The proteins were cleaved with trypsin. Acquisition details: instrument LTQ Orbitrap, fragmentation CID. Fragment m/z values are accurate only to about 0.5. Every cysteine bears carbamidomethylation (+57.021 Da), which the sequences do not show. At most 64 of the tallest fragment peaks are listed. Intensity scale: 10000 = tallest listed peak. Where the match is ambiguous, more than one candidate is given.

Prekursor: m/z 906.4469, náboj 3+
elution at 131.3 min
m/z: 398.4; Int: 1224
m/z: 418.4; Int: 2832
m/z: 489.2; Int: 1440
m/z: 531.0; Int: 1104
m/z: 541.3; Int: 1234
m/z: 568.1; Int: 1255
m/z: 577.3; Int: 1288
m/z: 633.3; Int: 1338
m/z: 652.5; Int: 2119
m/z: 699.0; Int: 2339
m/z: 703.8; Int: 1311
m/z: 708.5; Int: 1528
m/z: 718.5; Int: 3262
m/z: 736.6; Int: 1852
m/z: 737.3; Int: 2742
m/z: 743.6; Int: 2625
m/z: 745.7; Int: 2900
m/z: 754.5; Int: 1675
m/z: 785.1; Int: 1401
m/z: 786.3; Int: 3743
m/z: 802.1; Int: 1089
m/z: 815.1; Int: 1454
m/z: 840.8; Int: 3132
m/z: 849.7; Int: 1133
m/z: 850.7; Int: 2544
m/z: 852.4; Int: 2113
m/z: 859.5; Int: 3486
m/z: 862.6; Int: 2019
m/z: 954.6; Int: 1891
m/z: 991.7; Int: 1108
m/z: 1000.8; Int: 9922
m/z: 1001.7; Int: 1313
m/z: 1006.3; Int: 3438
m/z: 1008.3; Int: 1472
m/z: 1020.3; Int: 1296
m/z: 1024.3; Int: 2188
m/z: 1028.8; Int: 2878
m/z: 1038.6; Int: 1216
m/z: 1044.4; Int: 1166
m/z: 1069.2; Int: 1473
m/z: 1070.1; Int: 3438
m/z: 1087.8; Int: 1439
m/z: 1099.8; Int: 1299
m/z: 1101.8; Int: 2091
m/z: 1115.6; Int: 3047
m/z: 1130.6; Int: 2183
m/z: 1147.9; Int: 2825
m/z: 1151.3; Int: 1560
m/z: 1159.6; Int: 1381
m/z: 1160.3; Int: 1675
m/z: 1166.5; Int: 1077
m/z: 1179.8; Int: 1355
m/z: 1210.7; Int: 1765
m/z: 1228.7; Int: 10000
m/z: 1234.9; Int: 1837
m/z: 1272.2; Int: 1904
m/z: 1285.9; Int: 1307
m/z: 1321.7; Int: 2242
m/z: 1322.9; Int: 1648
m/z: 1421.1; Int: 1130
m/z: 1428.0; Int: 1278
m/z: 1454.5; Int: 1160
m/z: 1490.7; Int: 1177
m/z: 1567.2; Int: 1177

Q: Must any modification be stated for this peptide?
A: Negative.

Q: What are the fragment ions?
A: 418.4 (y4), 1147.9 (y11), 1234.9 (y12), 1321.7 (y13), 745.7 (y15^2), 802.1 (y16^2), 1044.4 (y21^2), 1101.8 (y22^2), 1159.6 (y23^2), 718.5 (b7), 1115.6 (b11), 1228.7 (b12), 699.0 (b14^2), 786.3 (b16^2), 859.5 (b17^2), 1272.2 (b26^2), 1210.7 (b12-18), 850.7 (b17-18^2), 1028.8 (b21-18^2), 1000.8 (y10 or y20^2)

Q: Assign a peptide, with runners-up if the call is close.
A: ADITDDSPDGKLPASSFSPTALLGEGR (very strong)